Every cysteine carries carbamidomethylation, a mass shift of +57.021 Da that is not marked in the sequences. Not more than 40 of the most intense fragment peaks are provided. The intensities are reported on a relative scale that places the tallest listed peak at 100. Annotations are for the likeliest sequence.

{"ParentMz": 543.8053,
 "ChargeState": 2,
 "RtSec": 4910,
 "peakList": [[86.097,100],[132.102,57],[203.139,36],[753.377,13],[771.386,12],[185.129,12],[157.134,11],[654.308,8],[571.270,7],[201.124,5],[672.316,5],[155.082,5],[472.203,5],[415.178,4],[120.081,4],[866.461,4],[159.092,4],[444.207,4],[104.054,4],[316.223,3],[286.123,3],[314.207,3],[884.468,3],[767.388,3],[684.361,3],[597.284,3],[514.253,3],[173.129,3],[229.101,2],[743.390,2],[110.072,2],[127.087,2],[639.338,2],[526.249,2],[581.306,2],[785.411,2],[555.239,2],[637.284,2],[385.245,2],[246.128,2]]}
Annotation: y1 +L 132.10; y2 +A 203.14; y3 +L 316.22; b2 +GP 155.08; b3 +M 286.12; b4 +W 472.20; b5 +V 571.27; b6 +T 672.32; b7 +V 771.39; b8 +L 884.47; y2-H2O 185.13; b6-H2O 654.31; b7-H2O 753.38; b8-H2O 866.46; a2 127.09; a4 444.21; a7 743.39; int(VT-CO) 173.13; int(VT) 201.12; int(PM) 229.10; int(TVL) 314.21; int(TVLA) 385.25; int(PMW) 415.18; int(PMWV) 514.25; imm L/I 86.10; imm M 104.05; imm W 159.09
Sequence: GPMWVTVLAL
Reliability: secure
Alternative assignments: none close
Modifications: none; Chemical formula: C52H83N11O12S; Calculated monoisotopic mass: 1085.5943 Da; Precursor mass error: +1.6 ppm; Intensity explained: 89%; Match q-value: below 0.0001; Protein: 6-phosphogluconolactonase (pgl, Q7N6R1); Location: 319-328; Protein's organism: Photorhabdus laumondii; Order taken from the database: G1-P2

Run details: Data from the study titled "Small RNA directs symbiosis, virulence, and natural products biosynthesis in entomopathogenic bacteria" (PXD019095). This one is from Photorhabdus laumondii. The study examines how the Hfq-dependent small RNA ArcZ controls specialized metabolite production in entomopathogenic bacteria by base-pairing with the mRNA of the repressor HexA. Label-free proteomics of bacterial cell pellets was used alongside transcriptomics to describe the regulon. The proteins had been digested by trypsin. Source instrument: Q Exactive.